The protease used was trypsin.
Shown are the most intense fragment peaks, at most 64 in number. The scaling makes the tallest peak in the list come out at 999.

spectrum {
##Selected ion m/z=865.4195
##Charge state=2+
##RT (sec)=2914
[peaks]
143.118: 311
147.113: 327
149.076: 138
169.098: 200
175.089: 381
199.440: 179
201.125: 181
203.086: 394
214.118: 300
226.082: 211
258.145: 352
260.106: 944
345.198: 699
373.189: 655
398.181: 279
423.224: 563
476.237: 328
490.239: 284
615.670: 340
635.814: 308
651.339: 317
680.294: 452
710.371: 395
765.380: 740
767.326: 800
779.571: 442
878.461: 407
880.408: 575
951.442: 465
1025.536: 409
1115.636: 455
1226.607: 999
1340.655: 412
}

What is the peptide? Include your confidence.
AMGIMNSFINDIFEK (almost certain)

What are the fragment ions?
147.11 is y1; 175.09 is a2; 203.09 is b2; 258.15 is y2-H2O; 260.11 is b3; 345.20 is a4; 373.19 is b4; 423.22 is y3; 651.34 is y5; 765.38 is y6; 878.46 is y7; 1025.54 is y8; 1226.61 is y10

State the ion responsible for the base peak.
m/z 1226.607 is identified as y10, representing the last 10 residues (NSFINDIFEK), charge 1+.

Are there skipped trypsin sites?
No missed cleavages.

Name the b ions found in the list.
b2, b3 and b4.

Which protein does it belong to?
Histone H2B.3 (At2g28720, Q9SI96), residues 85 to 99; it is shared, with other genes numbering 15.